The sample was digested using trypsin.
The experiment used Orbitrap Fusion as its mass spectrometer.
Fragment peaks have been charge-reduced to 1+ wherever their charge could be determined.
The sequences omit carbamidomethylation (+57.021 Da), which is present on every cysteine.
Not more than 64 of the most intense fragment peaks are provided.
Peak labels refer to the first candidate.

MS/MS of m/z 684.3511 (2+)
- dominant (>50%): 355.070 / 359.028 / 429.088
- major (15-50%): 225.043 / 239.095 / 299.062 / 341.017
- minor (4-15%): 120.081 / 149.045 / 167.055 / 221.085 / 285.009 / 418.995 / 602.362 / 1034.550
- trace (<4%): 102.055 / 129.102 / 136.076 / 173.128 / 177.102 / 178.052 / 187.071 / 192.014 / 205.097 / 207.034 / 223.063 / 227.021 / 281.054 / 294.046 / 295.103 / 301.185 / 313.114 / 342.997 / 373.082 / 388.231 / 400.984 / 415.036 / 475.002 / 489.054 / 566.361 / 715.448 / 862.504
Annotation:
388.231	y4
602.362	y6
715.448	y7
862.504	y8
1034.550	y10
205.097	b2
177.102	a2
102.055	immonium E
120.081	immonium F
Best match: FGEGDFITLGGVR
Probability correct: 90%
Chemical formula: C62H94N16O19 | Monoisotopic mass: 1366.6881 Da | Precursor mass error: -0.3 ppm | Intensity explained: 7% | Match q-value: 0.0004 | Neutral mass: 1366.688 Da | Order taken from the database: F1-G2, G4-D5, T8-L9, G10-R13